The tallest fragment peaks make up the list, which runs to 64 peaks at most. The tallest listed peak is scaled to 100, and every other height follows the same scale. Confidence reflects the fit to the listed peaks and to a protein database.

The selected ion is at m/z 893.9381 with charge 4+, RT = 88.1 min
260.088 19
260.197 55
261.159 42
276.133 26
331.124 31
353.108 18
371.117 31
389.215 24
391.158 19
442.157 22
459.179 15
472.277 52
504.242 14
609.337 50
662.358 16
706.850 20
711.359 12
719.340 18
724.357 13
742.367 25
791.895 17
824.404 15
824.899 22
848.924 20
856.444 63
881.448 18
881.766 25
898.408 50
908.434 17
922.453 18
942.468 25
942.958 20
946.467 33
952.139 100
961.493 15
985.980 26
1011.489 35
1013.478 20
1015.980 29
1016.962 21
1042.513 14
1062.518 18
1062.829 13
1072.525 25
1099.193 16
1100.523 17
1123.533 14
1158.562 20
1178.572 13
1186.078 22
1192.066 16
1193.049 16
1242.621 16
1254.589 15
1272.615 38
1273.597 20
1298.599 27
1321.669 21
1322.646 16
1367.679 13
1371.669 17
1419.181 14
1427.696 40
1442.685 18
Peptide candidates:
1. LFQDSGAPDGTLNIIHGQHEAVNFIC(+71.04)DHPDIK (0.99)
Monoisotopic mass: 3571.7154 Da
Precursor error: +2.2 ppm
Explained intensity: 55%
Cleavages seen: 19 of 31
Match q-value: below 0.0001
Protein: Methylmalonate-semialdehyde/malonate-semialdehyde dehydrogenase [acylating], mitochondrial (ALDH6A1, Q07536)
Location: 226-257
Protein's organism: Bos taurus
Neutral mass: 3571.723 Da
Residues whose order the peaks leave open: L1-F2, S5-A7, P8-D9, G10-T11, N13-I14, H16-E20, P29-D30, I31-K32
Fragment annotation: 952.139 = y25^3, 260.197 = y2, 472.277 = y4, 609.337 = y5, 898.408 = y7, 261.159 = b2, 1427.696 = y25^2, 1272.615 = y10, 1011.489 = y8, 331.124 = internal QDS, 1015.980 = y17^2, 1298.599 = b13-H2O, 276.133 = internal FQ, 1072.525 = y18^2, 389.215 = b3, 1186.078 = y20^2, 1321.669 = y23^2, 1158.562 = y9, 391.158 = internal FQD, 260.088 = internal DSG, 719.340 = b7, 881.448 = y23^3, 1442.685 = y12, 1371.669 = y11, 1242.621 = y21^2, 1254.589 = y10-H2O, 504.242 = b4, 1419.181 = y25-NH3^2, 724.357 = y6

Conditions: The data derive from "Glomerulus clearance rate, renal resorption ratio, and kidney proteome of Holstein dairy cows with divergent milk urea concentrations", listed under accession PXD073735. The sample originates from Bos taurus. The protein sample was treated with trypsin for digestion. MS/MS acquired on Q Exactive HF.